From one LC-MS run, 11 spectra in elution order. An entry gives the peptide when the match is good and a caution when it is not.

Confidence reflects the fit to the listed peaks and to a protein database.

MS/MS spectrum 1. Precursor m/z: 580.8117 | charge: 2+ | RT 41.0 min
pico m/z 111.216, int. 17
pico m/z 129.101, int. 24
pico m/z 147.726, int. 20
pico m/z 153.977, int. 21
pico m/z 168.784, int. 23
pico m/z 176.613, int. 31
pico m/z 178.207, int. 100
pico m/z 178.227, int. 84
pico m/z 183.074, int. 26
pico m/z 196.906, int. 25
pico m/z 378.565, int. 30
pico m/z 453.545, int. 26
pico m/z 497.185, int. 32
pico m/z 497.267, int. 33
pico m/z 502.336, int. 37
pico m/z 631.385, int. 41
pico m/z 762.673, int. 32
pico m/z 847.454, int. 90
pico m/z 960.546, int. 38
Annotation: 502.336 -> y3, 631.385 -> y4, 847.454 -> y6, 960.546 -> y7, 129.101 -> y1-H2O, 183.074 -> b2-H2O
Peptide matches:
* EALSEEIK[GG]K 95%
* EALSEEIKK[GG] 5%
The doubt is over which residue is modified.
Theoretical neutral mass: 1159.6085 Da | Source protein: Guanylate kinase (GUK1, Q16774) | Taxon: Homo sapiens

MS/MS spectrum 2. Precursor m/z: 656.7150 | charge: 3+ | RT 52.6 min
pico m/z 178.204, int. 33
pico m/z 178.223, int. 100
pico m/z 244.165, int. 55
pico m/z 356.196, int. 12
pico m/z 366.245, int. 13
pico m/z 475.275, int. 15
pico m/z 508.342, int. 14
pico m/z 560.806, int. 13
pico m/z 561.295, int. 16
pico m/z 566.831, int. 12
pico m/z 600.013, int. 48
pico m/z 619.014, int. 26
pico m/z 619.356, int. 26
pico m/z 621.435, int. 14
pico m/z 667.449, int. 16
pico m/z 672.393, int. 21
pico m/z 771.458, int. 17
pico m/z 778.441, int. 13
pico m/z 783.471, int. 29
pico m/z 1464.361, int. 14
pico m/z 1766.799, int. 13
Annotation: 244.165 -> y2, 672.393 -> y6, 771.458 -> y7, 560.806 -> y10^2, 600.013 -> y15^3
Peptide matches:
* IGPK[GG]KPLPDHVSIVEPK 60%
* IGPKK[GG]PLPDHVSIVEPK 30%
The doubt is over which residue is modified.
Source protein: Small ribosomal subunit protein uS3 (RPS3, P23396) | Taxon: Homo sapiens

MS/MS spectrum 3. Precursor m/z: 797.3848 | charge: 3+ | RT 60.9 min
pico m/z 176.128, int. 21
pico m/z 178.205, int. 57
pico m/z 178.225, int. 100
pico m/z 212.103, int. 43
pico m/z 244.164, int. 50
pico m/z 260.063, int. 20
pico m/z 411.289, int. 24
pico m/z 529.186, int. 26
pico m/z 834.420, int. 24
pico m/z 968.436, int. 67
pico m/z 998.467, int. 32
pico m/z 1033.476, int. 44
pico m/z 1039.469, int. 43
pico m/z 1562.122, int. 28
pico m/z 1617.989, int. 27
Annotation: 244.164 -> y2, 968.436 -> y7, 1039.469 -> y8, 1033.476 -> y16^2, 212.103 -> b2, 834.420 -> b8
Peptide matches:
* NPLAATHEFK[GG]QAC[Carbamidomethyl]QLC[Carbamidomethyl]YPK 90%
Theoretical neutral mass: 2389.1307 Da | Source protein: Zinc finger CCCH domain-containing protein 7B (ZC3H7B, Q9UGR2) | Taxon: Homo sapiens

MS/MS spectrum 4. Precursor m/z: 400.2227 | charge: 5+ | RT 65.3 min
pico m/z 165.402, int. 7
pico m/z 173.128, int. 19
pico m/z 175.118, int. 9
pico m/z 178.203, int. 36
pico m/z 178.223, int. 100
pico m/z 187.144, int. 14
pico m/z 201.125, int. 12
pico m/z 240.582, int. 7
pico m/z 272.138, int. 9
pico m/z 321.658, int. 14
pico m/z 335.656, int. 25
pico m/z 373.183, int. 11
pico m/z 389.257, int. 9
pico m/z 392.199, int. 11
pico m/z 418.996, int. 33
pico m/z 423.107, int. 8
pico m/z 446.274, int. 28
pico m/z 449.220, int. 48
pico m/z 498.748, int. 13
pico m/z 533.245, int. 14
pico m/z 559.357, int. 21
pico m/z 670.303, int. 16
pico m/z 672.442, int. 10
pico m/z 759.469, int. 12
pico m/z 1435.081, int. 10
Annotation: 389.257 -> y2, 446.274 -> y3, 559.357 -> y4, 672.442 -> y5, 759.469 -> y6, 272.138 -> b2, 533.245 -> b4, 670.303 -> b5, 335.656 -> b5^2, 392.199 -> b6^2, 449.220 -> b7^2, 498.748 -> b8^2, 173.128 -> internal-LS-CO, 201.125 -> internal-LS
Peptide matches:
* RDFNHINVELSLLGK[GG]K 98%
Theoretical neutral mass: 1996.0854 Da | Source protein: Large ribosomal subunit protein uL6 (RPL9, P32969) | Taxon: Homo sapiens

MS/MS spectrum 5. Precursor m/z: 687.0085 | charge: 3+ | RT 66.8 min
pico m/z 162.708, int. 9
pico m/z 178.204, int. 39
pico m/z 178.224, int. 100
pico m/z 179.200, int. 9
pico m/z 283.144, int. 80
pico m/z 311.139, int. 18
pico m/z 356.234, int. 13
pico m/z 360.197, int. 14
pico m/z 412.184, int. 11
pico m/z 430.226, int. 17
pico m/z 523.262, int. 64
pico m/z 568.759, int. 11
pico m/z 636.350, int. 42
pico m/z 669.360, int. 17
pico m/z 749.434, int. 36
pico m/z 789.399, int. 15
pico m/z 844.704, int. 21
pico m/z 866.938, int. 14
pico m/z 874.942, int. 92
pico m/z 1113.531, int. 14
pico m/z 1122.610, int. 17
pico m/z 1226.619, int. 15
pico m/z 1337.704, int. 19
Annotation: 360.197 -> y3, 523.262 -> y4, 636.350 -> y5, 749.434 -> y6, 1122.610 -> y8, 1337.704 -> y10, 669.360 -> y10^2, 874.942 -> y14^2, 311.139 -> b2, 789.399 -> y12-NH3^2, 283.144 -> a2, 412.184 -> internal-PGQE
Peptide matches:
* YFPGQESQMK[GG]LIYQGR 90%
Theoretical neutral mass: 2057.9993 Da | Source protein: Transmembrane and ubiquitin-like domain-containing protein 2 (TMUB2, Q71RG4) | Taxon: Homo sapiens

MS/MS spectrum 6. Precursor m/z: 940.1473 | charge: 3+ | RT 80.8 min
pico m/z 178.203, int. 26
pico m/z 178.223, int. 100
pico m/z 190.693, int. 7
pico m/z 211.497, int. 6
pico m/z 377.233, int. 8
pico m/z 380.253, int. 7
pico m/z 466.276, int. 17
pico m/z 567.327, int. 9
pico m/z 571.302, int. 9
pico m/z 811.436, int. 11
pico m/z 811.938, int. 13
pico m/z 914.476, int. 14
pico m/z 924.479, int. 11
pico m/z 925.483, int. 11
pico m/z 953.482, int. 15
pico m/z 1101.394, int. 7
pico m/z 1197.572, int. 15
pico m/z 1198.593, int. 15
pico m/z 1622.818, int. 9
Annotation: 466.276 -> y4, 567.327 -> y5, 924.479 -> y7, 811.436 -> y14^2, 914.476 -> b8, 1197.572 -> b11, 811.938 -> y14^2 iso1, 925.483 -> y7 iso1
Peptide matches:
* VPFLEVNDPGEPSGLETLK[GG]DTPPPR 60%
* anything else 40%

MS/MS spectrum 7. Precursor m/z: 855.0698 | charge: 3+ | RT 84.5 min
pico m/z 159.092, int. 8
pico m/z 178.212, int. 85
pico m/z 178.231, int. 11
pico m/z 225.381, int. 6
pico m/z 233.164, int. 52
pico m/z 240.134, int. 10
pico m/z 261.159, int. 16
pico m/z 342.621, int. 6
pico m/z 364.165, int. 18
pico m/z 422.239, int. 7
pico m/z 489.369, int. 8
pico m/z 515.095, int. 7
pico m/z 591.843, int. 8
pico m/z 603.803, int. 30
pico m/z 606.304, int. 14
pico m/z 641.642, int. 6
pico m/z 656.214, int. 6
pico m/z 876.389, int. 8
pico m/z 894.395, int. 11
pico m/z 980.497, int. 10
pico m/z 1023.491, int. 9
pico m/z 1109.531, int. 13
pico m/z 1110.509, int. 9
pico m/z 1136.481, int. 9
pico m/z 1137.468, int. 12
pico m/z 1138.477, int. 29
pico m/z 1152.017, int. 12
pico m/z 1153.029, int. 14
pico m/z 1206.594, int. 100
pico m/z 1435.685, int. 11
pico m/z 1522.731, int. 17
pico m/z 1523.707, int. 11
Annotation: 364.165 -> y3, 606.304 -> y4, 980.497 -> y7, 1109.531 -> y8, 1206.594 -> y9, 603.803 -> y9^2, 1435.685 -> y11, 1522.731 -> y12, 1152.017 -> y19^2, 261.159 -> b2, 894.395 -> b8, 876.389 -> b8-H2O, 1110.509 -> b10-H2O, 233.164 -> a2, 159.092 -> Imm-W
Peptide matches:
* FLSGSWSEFSTQPENFLK[GG]GC[Carbamidomethyl]K 90%
Theoretical neutral mass: 2562.1849 Da | Source protein: Telomerase Cajal body protein 1 (WRAP53, Q9BUR4) | Taxon: Homo sapiens

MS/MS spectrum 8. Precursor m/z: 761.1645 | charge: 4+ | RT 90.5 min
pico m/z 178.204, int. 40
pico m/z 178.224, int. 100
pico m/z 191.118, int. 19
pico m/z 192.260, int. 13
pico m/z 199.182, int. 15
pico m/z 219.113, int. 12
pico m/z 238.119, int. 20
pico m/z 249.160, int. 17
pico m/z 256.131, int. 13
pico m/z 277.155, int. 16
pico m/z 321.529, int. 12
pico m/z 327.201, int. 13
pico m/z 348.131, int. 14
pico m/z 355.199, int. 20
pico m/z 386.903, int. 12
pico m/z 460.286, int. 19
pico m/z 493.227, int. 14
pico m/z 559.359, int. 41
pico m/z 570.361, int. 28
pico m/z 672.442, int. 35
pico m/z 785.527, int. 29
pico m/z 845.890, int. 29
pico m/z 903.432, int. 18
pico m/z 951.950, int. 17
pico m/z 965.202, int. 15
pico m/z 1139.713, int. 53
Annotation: 460.286 -> y3, 559.359 -> y4, 672.442 -> y5, 785.527 -> y6, 1139.713 -> y10, 570.361 -> y10^2, 219.113 -> b2, 845.890 -> b15^2, 191.118 -> a2, 238.119 -> internal-PSA-H2O, 256.131 -> internal-PSA, 355.199 -> internal-VPSA
Peptide matches:
* AFSEADM[Oxidation]ERPLQELGLVPSAVLIVAK[GG]K 85%
* anything else 15%
Theoretical neutral mass: 3040.6267 Da | Source protein: UBX domain-containing protein 1 (UBXN1, Q04323) | Taxon: Homo sapiens

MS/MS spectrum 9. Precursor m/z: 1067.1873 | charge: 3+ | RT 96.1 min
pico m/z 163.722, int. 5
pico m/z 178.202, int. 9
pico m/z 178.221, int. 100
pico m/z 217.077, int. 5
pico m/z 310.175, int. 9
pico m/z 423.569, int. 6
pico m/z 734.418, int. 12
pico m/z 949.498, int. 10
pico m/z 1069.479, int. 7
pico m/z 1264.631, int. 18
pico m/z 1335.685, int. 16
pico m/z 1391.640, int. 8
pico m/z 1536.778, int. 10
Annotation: 310.175 -> y2, 734.418 -> y6, 949.498 -> y8, 1264.631 -> y11, 1335.685 -> y12, 1391.640 -> b12, 1069.479 -> b19^2
Peptide matches:
* TPDGQGLSTYK[GG]ELC[Carbamidomethyl]SLASDLSQPDLVYK 90%
Theoretical neutral mass: 3198.5391 Da | Source protein: Proteasome adapter and scaffold protein ECM29 (ECPAS, Q5VYK3) | Taxon: Homo sapiens

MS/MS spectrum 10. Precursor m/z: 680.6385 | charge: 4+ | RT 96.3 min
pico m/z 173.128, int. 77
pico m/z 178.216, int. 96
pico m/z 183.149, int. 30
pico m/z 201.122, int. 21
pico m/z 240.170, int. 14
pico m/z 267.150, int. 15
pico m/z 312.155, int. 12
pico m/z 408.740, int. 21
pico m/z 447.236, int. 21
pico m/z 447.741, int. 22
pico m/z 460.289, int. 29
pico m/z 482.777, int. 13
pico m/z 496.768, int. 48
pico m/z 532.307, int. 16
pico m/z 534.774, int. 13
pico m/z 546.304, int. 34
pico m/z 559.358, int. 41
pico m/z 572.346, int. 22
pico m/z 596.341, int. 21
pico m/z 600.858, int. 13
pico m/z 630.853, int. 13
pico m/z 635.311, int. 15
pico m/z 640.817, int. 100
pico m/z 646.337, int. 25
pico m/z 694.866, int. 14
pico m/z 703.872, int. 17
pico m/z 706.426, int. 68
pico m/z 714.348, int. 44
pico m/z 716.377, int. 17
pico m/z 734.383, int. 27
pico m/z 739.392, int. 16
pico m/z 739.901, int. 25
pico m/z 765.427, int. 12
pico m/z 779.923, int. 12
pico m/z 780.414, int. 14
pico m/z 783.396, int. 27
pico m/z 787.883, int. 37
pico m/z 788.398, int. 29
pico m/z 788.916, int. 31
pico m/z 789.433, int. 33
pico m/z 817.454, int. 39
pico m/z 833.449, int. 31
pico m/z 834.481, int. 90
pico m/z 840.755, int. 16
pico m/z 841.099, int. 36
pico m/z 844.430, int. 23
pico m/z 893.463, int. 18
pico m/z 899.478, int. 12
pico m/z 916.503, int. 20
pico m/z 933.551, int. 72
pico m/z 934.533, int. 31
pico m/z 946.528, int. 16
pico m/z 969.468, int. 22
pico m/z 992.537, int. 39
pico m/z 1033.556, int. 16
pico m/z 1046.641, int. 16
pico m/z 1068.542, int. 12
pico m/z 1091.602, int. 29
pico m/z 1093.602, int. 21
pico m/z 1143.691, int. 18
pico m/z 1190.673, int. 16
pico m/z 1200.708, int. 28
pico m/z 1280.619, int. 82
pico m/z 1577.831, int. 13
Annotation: 460.289 -> y3, 559.358 -> y4, 706.426 -> y5, 834.481 -> y6, 933.551 -> y7, 1046.641 -> y8, 1143.691 -> y9, 572.346 -> y9^2, 1200.708 -> y10, 600.858 -> y10^2, 765.427 -> y13^2, 992.537 -> b9, 496.768 -> b9^2, 1091.602 -> b10, 546.304 -> b10^2, 1190.673 -> b11, 703.872 -> b13^2, 788.916 -> b15^2, 201.122 -> y2-NH3, 817.454 -> y6-NH3, 694.866 -> b13-H2O^2, 779.923 -> b15-H2O^2, 780.414 -> b15-NH3^2, 934.533 -> b18-H2O^2
Peptide matches:
* VPFIHVGNQVVSELGPIVQFVK[GG]AK 98%
Theoretical neutral mass: 2718.5221 Da | Source protein: Metaxin-2 (MTX2, O75431) | Taxon: Homo sapiens

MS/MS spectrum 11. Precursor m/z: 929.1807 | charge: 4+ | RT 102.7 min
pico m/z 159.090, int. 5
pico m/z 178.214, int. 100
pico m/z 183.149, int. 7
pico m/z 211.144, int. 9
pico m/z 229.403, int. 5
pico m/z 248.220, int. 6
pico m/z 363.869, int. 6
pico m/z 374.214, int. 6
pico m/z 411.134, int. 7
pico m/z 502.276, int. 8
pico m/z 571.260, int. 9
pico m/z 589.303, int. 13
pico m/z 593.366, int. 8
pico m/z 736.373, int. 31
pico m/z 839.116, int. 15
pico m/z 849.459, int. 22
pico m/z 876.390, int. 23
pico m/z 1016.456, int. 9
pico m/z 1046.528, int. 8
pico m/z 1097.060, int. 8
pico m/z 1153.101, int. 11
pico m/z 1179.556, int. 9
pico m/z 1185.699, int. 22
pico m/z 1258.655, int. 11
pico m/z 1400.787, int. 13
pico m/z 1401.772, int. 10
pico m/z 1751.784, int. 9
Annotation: 374.214 -> y3, 502.276 -> y4, 589.303 -> y5, 736.373 -> y6, 849.459 -> y7, 1751.784 -> y15, 876.390 -> y15^2, 159.090 -> Imm-W
Peptide matches:
* LC[Carbamidomethyl]K[GG]DGTWTTVLVDDMLPC[Carbamidomethyl]DEAGC[Carbamidomethyl]LLFSQAQR 60%
* anything else 40%

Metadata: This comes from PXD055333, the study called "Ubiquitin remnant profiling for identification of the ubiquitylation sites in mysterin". Organism: Homo sapiens. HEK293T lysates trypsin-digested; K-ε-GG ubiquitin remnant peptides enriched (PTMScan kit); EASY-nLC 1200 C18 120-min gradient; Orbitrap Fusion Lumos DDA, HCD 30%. Conditions of this sample: strain: HEK293T; material: cells; genotype: mysterin RING finger mutant (H4014N) overexpression; extract: K-ε-GG ubiquitin remnant peptide enrichment. For digestion, trypsin was used. Precursors were fragmented using HCD; instrument: Orbitrap Fusion Lumos.